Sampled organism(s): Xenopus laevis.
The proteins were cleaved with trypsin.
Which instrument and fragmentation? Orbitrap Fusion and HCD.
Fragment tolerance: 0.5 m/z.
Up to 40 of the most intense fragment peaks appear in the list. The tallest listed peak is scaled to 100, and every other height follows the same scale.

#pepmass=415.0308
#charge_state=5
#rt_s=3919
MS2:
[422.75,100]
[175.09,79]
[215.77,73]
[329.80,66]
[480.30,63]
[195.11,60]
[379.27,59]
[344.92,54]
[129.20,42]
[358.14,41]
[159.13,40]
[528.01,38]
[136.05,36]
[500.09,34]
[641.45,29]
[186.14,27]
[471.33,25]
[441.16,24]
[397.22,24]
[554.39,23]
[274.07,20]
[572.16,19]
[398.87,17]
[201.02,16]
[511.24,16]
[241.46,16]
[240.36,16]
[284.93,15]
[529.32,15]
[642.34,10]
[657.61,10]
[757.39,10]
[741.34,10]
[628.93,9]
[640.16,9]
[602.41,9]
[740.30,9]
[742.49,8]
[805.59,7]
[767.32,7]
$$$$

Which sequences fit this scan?
1. GHYTIGKELIDSVLDRVR, 99%

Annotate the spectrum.
immonium Y	136.05
y1+	175.09
b2+	195.11
y3++	215.77
y2+	274.07
y5++	329.80
b3+	358.14
b7++ or y6++	379.27
y7++	422.75
b4-H2O+	441.16
y8++	480.30
b9++	500.09
b5+ or y15+++	572.16
b7-NH3+	740.30
b7+ or y6+	757.39

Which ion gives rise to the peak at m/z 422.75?
Identity of m/z 422.75: y7++ - the last 7 residues (SVLDRVR), charge 2+.

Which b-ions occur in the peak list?
b2, b3 and b9.

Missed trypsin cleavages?
missed=2; after K7 and R16.

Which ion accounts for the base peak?
The annotation at m/z 422.75 is y7++, which stands for the last 7 residues (SVLDRVR), charge 2+.